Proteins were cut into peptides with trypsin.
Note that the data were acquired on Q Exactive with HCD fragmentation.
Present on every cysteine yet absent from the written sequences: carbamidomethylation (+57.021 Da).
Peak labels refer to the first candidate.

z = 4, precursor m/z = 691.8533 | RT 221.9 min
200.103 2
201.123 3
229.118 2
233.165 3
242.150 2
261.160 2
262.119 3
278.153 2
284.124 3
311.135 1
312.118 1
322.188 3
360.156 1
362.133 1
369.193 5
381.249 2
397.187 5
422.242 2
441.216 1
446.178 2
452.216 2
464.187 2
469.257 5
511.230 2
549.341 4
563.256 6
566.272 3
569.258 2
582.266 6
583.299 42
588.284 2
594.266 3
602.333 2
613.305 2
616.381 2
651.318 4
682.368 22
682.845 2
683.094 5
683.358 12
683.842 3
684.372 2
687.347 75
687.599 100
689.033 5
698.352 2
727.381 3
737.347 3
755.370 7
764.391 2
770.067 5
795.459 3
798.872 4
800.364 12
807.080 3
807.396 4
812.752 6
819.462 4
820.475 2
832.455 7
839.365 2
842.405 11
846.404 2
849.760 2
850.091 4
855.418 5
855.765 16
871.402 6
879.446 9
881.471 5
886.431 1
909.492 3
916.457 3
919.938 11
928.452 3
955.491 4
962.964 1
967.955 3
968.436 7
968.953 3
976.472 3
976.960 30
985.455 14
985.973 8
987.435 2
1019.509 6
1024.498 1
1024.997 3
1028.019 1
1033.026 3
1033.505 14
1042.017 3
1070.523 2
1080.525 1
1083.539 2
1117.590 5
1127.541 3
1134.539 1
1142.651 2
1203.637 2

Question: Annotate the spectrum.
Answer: 322.188 (y2+), 469.257 (y3+), 583.299 (y4+), 682.368 (y5+), 795.459 (y6+), 909.492 (y7+), 881.471 (y14++), 689.033 (y16+++), 727.381 (y17+++), 770.067 (y18+++), 812.752 (y19+++), 855.765 (y20+++), 879.446 (y21+++), 200.103 (b2+), 928.452 (b15++), 1042.017 (b17++), 566.272 (y4-NH3+), 311.135 (b3-H2O+), 312.118 (b3-NH3+), 839.365 (b7-NH3+), 798.872 (b13-NH3++), 855.418 (b14-NH3++), 919.938 (b15-NH3++), 976.472 (b16-H2O++), 976.960 (b16-NH3++), 1033.505 (b17-NH3++), 687.347 (precursor-H2O++++), 687.599 (precursor-NH3++++), 201.123 (int. VE-CO), 229.118 (int. VE), 262.119 (int. NF)

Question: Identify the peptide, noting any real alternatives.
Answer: QAEQQDRFPERVELENLVNFFR
Confidence: confident

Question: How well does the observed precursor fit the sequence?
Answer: With a calculated m/z of 691.8505, the error comes to +4.1 ppm.